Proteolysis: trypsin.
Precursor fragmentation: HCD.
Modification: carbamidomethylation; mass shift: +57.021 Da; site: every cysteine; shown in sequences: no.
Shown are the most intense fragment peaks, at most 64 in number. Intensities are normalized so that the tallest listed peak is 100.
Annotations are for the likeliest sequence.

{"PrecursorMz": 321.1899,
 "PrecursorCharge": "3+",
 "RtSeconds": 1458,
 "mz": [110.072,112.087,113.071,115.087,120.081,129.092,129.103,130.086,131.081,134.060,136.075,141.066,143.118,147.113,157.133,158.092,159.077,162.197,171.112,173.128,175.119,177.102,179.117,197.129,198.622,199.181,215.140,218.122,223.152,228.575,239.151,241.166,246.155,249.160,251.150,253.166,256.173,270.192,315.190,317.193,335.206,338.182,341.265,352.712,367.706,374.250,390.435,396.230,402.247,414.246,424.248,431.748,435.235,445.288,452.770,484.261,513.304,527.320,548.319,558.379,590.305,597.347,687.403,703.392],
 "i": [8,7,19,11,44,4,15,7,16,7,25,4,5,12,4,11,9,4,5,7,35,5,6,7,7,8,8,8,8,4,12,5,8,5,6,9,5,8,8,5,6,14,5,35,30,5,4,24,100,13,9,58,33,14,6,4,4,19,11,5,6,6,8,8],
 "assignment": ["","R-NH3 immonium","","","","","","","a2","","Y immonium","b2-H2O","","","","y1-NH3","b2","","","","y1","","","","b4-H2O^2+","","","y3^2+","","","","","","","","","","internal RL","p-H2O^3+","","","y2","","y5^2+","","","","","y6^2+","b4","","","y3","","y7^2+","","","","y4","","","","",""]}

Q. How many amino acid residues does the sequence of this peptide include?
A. 8 residues in total.

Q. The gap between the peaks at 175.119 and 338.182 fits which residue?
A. Measured gap 163.063 versus residue mass 163.063: a match to tyrosine (Y).

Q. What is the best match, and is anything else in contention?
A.
1) GTVRLPYR [confident]